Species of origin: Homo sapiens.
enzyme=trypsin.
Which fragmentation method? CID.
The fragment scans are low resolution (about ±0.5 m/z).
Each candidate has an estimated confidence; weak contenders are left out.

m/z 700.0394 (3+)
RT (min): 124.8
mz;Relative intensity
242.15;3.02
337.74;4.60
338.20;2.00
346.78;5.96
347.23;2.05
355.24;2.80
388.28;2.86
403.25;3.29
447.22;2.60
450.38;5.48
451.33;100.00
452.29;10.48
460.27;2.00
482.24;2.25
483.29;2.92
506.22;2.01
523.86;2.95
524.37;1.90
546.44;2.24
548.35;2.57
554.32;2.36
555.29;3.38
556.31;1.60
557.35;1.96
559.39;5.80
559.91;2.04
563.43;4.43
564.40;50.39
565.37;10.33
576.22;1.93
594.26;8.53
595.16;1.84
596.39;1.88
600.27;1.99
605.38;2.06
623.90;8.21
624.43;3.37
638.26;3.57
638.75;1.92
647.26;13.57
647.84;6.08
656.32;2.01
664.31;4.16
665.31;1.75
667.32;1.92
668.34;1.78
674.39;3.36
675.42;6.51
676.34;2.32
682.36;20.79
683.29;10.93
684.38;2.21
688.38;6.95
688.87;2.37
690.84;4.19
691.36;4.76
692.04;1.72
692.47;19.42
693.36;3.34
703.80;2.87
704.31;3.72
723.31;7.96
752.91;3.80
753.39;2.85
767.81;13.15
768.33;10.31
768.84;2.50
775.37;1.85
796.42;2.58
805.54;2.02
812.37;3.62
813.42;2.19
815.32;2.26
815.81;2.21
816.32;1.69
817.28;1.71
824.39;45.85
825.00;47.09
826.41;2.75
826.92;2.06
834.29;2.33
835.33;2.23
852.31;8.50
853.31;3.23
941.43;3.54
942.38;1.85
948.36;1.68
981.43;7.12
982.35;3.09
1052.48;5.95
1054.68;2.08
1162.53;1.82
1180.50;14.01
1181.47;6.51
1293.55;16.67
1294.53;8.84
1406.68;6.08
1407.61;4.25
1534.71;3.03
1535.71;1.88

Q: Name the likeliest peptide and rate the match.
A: {"VDMTFEEEAQLLQLK(+304.21)": 0.99}

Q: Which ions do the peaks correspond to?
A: 451.33 [y1], 564.40 [y2], 692.47 [y3], 346.78 [y3++], 805.54 [y4], 403.25 [y4++], 523.86 [y6++], 559.39 [y7++], 623.90 [y8++], 688.38 [y9++], 752.91 [y10++], 826.41 [y11++], 447.22 [b4], 594.26 [b5], 723.31 [b6], 852.31 [b7], 981.43 [b8], 1052.48 [b9], 1180.50 [b10], 1293.55 [b11], 647.26 [b11++], 1406.68 [b12], 703.80 [b12++], 1534.71 [b13], 767.81 [b13++], 824.39 [b14++], 546.44 [y2-H2O], 675.42 [y3-NH3], 834.29 [b7-H2O], 482.24 [b8-H2O++], 452.29 [y1 13C], 565.37 [y2 13C], 595.16 [b5 13C], 676.34 [y3-NH3 13C], 693.36 [y3 13C], 853.31 [b7 13C], 982.35 [b8 13C], 1181.47 [b10 13C], 1294.53 [b11 13C], 1407.61 [b12 13C], 1535.71 [b13 13C]

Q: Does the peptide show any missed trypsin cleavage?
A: No missed cleavages.